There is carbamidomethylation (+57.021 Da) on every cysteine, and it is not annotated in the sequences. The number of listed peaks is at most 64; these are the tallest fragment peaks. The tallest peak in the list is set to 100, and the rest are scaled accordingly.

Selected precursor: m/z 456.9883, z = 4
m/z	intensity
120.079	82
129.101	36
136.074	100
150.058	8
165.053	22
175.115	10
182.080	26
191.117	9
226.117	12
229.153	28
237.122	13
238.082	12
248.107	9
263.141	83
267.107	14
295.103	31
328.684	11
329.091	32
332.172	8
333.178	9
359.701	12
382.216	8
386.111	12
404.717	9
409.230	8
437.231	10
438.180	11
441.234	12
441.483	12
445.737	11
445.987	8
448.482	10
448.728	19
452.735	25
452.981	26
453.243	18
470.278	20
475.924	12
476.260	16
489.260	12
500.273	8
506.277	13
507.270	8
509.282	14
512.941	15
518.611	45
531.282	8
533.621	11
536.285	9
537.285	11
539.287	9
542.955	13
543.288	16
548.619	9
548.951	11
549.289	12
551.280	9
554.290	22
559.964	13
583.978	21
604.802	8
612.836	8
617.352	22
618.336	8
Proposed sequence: FARNKTTYNKKYQY
Reliability: 0.99
Calculated mass: 1823.9319 Da; Precursor mass error: -4.3 ppm; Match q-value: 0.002; Organism: Homo sapiens
Explained peaks: 182.080 is y1 | 604.802 is y9++ | 536.285 is y12+++ | 559.964 is y13+++ | 489.260 is b4 | 617.352 is b5 | 359.701 is b6++ | 612.836 is b10++ | 548.619 is b13+++ | 191.117 is a2 | 452.735 is p-NH3++++ | 120.079 is imm. F | 136.074 is imm. Y | 452.981 is p-NH3++++ M+1 | 548.951 is b13+++ M+1 | 549.289 is b13+++ M+2

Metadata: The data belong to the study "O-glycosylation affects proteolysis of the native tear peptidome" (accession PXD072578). The sample was taken from Homo sapiens. Prep note: protease digestion skipped. The fragmentation method was HCD, and the measurements were made on Orbitrap Eclipse.